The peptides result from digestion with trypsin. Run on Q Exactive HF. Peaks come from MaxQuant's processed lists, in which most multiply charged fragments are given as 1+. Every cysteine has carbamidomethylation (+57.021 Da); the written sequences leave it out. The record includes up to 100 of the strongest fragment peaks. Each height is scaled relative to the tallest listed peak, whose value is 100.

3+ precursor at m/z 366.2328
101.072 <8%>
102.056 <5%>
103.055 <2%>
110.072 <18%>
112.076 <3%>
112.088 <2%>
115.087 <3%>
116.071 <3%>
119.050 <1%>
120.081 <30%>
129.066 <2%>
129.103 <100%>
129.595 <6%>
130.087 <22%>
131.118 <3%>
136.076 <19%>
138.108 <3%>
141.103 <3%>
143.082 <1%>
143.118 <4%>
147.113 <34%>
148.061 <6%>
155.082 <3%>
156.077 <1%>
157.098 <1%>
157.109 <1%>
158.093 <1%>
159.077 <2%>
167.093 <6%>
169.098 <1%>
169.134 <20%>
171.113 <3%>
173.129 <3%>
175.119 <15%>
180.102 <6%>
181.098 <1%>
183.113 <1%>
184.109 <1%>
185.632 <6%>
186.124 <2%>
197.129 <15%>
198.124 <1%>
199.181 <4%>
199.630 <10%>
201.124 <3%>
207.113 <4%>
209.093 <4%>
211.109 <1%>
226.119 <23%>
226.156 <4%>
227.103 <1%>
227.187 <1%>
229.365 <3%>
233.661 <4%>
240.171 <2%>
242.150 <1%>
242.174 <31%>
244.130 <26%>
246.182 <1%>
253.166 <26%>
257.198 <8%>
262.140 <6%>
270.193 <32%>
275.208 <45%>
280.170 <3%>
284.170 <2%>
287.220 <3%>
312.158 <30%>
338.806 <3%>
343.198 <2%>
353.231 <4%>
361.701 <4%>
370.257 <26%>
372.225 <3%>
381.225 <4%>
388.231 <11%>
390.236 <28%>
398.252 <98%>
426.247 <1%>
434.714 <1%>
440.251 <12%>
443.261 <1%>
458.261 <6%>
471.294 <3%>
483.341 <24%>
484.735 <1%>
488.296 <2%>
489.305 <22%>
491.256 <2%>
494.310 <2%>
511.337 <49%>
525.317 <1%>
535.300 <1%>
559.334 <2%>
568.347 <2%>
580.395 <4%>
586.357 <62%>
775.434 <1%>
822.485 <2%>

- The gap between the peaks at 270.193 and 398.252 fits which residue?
  The residue mass of glutamine (Q) is 128.059, which matches the gap of 128.059.

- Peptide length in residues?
  It contains 9 residues.

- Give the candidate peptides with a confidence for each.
  IRQLPVDKK
Estimated confidence: near certain, 99%
Alternatives: n/a

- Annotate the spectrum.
  129.103 = y1-H2O, 398.252 = b3, 586.357 = y5, 511.337 = b4, 275.208 = y2, 147.113 = y1, 270.193 = b2, 312.158 = int PVD, 390.236 = y3, 253.166 = b2-NH3, 244.130 = int DK, 370.257 = a3, 483.341 = a4, 130.087 = y1-NH3, 489.305 = y4, 169.134 = int PV-CO, 197.129 = int PV, 440.251 = int PVDK, 199.630 = b3^2, 257.198 = y2-H2O, 101.072 = immonium Q, 129.595 = y2-NH3^2, 381.225 = b3-NH3, 372.225 = y3-H2O, 138.108 = y2^2, 471.294 = y4-H2O, 494.310 = b4-NH3, 822.485 = b7, 343.198 = int VDK, 112.088 = immonium R-NH3, 568.347 = y5-H2O, 242.150 = int QL